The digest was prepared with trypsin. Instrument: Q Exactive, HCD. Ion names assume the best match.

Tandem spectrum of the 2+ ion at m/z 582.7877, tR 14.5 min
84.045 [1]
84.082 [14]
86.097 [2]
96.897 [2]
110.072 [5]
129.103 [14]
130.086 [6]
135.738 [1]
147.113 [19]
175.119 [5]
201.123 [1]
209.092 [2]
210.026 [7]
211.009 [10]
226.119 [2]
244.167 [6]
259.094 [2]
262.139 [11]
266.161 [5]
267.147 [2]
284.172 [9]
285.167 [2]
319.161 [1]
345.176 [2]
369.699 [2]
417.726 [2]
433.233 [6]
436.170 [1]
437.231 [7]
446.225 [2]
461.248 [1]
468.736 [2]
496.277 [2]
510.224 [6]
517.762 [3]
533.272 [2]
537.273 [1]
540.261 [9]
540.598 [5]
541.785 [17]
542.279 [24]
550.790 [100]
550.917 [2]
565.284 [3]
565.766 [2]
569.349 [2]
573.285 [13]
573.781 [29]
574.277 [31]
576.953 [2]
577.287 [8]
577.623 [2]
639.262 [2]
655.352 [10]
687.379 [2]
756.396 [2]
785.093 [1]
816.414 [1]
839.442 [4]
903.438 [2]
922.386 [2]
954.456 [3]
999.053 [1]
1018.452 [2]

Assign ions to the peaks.
147.113 (y1), 262.139 (y2), 510.224 (y4), 639.262 (y5), 285.167 (b2), 655.352 (b6), 756.396 (b7), 903.438 (b8), 1018.452 (b9), 129.103 (y1-H2O), 130.086 (y1-NH3), 345.176 (y3-CH4SO), 446.225 (y4-CH4SO), 816.414 (y8-CH4SO), 369.699 (b7-H2O²⁺), 839.442 (b8-CH4SO), 550.790 (precursor-CH4SO²⁺), 573.781 (precursor-H2O²⁺), 574.277 (precursor-NH3²⁺), 84.045 (Imm-E-H2O), 84.082 (Imm-K-NH3), 86.097 (Imm-L/I)

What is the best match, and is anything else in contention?
QRAGLETM(+15.99)DK (99%)

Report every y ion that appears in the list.
y1, y2, y4 and y5.